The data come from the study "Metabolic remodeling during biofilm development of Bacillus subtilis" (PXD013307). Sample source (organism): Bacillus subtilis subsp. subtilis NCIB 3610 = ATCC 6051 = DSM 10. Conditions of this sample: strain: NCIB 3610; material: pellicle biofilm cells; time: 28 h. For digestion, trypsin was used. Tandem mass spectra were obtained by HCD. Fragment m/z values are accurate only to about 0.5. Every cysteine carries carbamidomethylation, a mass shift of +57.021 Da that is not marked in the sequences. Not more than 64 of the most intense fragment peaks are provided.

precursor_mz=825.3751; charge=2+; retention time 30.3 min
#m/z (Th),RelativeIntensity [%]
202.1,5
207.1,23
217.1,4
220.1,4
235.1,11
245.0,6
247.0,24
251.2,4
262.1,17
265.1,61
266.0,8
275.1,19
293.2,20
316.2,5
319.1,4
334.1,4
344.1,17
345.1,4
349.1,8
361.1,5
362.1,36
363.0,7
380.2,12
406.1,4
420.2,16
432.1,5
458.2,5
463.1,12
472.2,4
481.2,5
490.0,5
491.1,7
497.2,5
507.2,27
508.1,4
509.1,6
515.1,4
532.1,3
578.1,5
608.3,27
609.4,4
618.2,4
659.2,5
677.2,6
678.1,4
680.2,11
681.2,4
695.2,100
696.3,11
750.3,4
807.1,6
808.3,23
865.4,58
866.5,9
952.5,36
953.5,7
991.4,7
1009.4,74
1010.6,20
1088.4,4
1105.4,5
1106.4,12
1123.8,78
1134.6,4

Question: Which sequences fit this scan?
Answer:
#1 EYSFNGSGISTSGTSR, firm, 99%

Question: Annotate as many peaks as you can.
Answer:
- y2, 262.1
- y4, 420.2
- y5, 507.2
- y6, 608.3
- y7, 695.2
- y8, 808.3
- y9, 865.4
- y10, 952.5
- y11, 1009.4
- b2, 293.2
- b3, 380.2
- y7-H2O, 677.2
- y11-H2O, 991.4
- y12-H2O, 1105.4
- y12-NH3, 1106.4
- b2-H2O, 275.1
- b3-H2O, 362.1
- b4-H2O, 509.1
- b6-H2O, 680.2
- a2, 265.1
- y5 M+1, 508.1
- y6 M+1, 609.4
- y7 M+1, 696.3
- y9 M+1, 866.5
- y10 M+1, 953.5
- y11 M+1, 1010.6

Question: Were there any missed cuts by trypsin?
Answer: Missed cleavages: none.